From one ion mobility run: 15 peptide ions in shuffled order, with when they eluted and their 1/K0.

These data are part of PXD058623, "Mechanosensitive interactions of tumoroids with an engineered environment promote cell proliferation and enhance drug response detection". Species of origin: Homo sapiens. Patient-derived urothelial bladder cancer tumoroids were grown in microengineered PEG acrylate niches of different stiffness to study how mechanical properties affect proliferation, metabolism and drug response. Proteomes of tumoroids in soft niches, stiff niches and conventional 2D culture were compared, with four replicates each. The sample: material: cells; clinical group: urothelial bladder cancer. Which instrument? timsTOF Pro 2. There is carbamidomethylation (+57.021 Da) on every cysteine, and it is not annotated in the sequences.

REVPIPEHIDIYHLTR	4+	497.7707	28.5	0.785
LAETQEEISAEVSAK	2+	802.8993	20.4	1.007
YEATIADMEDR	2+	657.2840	20.9	0.917
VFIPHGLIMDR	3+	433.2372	30.5	0.768
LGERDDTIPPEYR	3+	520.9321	16.8	0.794
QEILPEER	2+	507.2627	16.1	0.834
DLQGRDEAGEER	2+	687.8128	6.9	0.919
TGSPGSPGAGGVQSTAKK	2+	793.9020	6.5	0.996
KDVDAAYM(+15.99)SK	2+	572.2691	6.6	0.852
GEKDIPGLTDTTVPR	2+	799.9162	21.5	1.007
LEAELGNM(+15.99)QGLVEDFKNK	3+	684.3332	27.9	0.931
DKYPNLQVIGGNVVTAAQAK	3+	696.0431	31.4	0.962
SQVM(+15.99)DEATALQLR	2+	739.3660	23.3	0.987
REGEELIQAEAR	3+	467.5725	14.2	0.767
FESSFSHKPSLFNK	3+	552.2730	19.7	0.771